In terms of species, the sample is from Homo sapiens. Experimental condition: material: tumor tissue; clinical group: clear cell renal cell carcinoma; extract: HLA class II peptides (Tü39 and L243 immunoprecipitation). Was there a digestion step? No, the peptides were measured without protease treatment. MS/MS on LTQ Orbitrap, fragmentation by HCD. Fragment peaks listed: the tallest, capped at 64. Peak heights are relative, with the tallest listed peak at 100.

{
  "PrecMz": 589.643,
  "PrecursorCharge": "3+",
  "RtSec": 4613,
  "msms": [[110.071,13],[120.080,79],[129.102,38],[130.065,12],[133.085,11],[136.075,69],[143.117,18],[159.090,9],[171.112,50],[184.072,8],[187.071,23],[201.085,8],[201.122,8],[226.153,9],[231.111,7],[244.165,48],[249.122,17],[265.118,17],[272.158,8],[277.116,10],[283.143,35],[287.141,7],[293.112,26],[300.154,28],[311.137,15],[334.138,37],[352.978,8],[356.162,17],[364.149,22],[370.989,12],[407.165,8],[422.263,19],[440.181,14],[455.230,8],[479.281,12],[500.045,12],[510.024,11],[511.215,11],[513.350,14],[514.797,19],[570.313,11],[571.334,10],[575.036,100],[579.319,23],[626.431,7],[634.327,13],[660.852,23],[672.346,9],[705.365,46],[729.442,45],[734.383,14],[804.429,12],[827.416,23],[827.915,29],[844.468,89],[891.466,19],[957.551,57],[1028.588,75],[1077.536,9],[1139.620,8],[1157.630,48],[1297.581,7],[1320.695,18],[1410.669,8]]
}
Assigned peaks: 844.468 (y7); 120.080 (immonium F); 1028.588 (y9); 136.075 (immonium Y); 957.551 (y8); 171.112 (b2); 244.165 (y2); 1157.630 (y10); 729.442 (y6); 129.102 (y1-H2O); 334.138 (internal GEF); 283.143 (internal FY-CO); 827.915 (y14++ isotope); 300.154 (b3); 293.112 (internal YE); 187.071 (internal GE); 660.852 (y11++); 827.416 (y14++); 579.319 (y10++); 364.149 (internal YEA); 514.797 (y9++); 1320.695 (y11); 143.117 (a2); 265.118 (internal YE-CO); 249.122 (internal EF-CO); 311.137 (internal FY); 440.181 (internal EFY); 513.350 (y4); 734.383 (y12++); 479.281 (y8++); 511.215 (internal FYEA); 570.313 (y10-H2O++); 277.116 (internal EF); 226.153 (y2-H2O); 1410.669 (b12); 272.158 (a3); 1139.620 (y10-H2O); 201.085 (internal EA); 626.431 (y5)
Best match: LGEFYEALDCLRIPK
Conf.: very strong
Formula: C81H127N19O23S
Theoretical neutral mass: 1765.9073 Da
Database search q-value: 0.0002
From protein: Alpha-1-acid glycoprotein 1 (ORM1, P02763)
Location: 156-170
Protein's organism: Homo sapiens